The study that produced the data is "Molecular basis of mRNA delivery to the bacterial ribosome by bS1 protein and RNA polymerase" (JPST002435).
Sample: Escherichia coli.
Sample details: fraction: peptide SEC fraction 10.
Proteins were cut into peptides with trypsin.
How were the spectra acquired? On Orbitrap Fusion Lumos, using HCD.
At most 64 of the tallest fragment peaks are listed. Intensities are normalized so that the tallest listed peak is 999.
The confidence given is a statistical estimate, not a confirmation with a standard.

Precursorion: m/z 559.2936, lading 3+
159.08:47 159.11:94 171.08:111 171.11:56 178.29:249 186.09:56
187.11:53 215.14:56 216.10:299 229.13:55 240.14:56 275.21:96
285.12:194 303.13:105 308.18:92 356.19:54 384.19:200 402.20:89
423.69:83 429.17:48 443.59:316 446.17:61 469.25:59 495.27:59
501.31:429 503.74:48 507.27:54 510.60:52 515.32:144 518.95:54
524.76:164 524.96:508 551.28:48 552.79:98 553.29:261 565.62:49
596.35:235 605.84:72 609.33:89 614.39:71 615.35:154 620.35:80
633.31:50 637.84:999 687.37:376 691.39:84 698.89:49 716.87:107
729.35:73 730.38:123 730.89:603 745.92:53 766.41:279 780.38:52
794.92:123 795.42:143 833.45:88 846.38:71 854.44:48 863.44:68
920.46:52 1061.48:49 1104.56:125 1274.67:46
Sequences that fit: unassigned
Observed mass: 1674.859 Da